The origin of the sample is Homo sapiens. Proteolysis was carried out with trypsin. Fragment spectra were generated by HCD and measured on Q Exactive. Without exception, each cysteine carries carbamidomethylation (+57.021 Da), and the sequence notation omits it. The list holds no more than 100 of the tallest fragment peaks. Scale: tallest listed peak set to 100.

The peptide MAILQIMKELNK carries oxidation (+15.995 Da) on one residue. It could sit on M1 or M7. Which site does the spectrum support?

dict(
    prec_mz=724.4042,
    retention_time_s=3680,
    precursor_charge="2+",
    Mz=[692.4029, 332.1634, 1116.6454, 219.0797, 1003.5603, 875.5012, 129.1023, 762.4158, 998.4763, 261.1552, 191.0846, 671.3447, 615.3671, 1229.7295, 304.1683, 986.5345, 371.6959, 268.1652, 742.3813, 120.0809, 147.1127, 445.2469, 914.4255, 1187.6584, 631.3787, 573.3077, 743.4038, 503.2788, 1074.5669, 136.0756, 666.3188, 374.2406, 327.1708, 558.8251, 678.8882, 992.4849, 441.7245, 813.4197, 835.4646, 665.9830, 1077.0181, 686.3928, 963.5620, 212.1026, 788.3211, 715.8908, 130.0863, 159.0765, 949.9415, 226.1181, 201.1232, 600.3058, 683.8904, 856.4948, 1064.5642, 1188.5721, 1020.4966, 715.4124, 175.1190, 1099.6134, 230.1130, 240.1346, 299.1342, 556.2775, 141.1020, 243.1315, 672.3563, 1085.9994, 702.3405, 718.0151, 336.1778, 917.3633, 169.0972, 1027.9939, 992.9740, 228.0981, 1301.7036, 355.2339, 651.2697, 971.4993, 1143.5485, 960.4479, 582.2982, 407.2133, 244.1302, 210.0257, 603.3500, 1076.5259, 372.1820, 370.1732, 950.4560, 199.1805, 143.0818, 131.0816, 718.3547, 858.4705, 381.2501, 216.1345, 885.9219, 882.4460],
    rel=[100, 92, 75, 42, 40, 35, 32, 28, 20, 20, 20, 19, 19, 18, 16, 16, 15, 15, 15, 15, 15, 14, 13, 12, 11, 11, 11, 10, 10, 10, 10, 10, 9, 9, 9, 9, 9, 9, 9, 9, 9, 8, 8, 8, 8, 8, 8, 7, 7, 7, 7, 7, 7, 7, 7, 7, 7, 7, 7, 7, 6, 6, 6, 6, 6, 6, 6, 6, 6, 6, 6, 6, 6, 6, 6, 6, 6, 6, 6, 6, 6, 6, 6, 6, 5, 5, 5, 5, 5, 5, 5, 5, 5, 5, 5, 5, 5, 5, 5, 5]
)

Agreement with b2 at 219.0797, b3 at 332.1634 and y9 at 1116.6454 is found for M1 but not for M7. Site: M1. Peptide: M[+15.9949]AILQIMKELNK.

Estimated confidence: 0.99
Explained peaks:
- y1-H2O, 129.1023
- y1-NH3, 130.0863
- y1, 147.1127
- a2, 191.0846
- b2, 219.0797
- internal-EL, 243.1315
- y2-NH3, 244.1302
- y2, 261.1552
- b3-CH4SO, 268.1652
- a3, 304.1683
- b3, 332.1634
- internal-ILQ, 355.2339
- y3, 374.2406
- b4-CH4SO, 381.2501
- b4, 445.2469
- y4, 503.2788
- b5-NH3, 556.2775
- y9++, 558.8251
- b5, 573.3077
- y10++, 615.3671
- y5, 631.3787
- b6, 686.3928
- parent-CH4SO++, 692.4029
- parent-NH3++, 715.8908
- y6, 762.4158
- y7-NH3, 858.4705
- y7, 875.5012
- y8-NH3, 986.5345
- y8, 1003.5603
- b9, 1074.5669
- y9-NH3, 1099.6134
- y9, 1116.6454
- b10, 1187.6584
- y10, 1229.7295
- b11, 1301.7036